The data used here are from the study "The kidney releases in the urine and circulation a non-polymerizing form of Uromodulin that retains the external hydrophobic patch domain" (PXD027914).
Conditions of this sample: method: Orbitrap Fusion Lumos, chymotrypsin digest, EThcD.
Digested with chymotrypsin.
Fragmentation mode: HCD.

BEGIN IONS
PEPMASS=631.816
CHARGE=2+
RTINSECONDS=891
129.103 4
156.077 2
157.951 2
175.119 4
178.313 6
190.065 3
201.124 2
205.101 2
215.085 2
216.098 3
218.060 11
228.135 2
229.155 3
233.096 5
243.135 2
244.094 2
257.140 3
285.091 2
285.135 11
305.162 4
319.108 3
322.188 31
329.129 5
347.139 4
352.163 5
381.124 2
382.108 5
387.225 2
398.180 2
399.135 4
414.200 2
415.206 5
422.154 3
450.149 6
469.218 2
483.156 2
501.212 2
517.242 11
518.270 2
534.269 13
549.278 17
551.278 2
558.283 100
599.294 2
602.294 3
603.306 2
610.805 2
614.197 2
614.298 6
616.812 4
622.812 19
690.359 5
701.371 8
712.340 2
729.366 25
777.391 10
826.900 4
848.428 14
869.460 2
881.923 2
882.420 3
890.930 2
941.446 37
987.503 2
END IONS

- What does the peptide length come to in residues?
  A total of 12 residues.

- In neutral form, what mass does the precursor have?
  Applying (m/z − 1.00728) × 2 yields 1261.617 Da.

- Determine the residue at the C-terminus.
  Phenylalanine (F).

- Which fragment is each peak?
  y2 +RF 322.188; y4 +PD 534.269; y6 +GV 690.359; y7 +S 777.391; y8 +A 848.428; y11 2+ +SNR 603.306; b4 415.206; b8 729.366; b10 +PD 941.446; b11 2+ +R 549.278; y2-NH3 305.162; y4-NH3 517.242; y9-NH3 987.503; y10-NH3 2+ 551.278; b4-NH3 398.180; b5-NH3 469.218; b8-NH3 712.340; a8 701.371; precursor-H2O 2+ 622.812; int(ASG) 216.098

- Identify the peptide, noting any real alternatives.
  GSNRASGVPDRF (prob. 99%)